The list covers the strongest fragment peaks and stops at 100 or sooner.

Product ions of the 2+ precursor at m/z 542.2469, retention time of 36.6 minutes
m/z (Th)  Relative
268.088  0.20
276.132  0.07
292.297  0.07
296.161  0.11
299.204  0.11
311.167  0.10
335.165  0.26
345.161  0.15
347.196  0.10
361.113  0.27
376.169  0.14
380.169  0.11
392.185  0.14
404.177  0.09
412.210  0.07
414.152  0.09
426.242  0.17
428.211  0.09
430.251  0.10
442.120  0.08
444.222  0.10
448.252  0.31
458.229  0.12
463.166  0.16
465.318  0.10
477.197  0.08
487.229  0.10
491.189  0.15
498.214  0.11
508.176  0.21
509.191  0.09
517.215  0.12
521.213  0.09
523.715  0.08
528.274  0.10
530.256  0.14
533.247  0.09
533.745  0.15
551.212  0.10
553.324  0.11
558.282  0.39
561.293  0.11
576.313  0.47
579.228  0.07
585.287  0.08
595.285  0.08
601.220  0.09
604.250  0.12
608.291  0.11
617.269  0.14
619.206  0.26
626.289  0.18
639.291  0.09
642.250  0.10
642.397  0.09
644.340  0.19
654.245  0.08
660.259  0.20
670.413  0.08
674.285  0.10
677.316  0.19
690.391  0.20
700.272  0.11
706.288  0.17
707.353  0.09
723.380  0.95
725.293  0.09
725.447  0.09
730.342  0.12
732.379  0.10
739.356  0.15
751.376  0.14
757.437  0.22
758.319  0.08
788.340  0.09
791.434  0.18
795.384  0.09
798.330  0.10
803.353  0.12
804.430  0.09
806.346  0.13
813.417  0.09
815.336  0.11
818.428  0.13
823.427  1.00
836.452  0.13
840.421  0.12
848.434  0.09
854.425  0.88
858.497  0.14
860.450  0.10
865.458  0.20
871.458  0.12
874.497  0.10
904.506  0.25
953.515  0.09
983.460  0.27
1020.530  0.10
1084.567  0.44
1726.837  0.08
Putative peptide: DNMFQIGKM
Match confidence: secure
Mods: none
Molecular formula: C46H74N12O14S2
Error: -8.9 ppm
Matched intensity: 27%
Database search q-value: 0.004
Neutral mass: 1082.479 Da
Residues whose order the peaks leave open: D1-N2, K8-M9
Interpreted peaks: 723.380 y6, 854.425 y7, 576.313 y5, 448.252 y4, 361.113 b3, 335.165 y3, 619.206 b5-NH3, 508.176 b4, 533.745 p-NH3 2+, 806.346 b7, 299.204 int. IGK, 533.247 p-H2O 2+, 788.340 b7-H2O, 521.213 int. NMFQ

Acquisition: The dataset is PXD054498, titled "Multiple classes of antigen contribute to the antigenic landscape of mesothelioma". Species: Homo sapiens. The sample: material: pleural effusion cells; clinical group: epithelioid malignant pleural mesothelioma; extract: HLA class I peptides (W6/32 immunoprecipitation). The peptides were analyzed without enzymatic digestion. Acquisition instrument: Bruker Daltonics timsTOF series.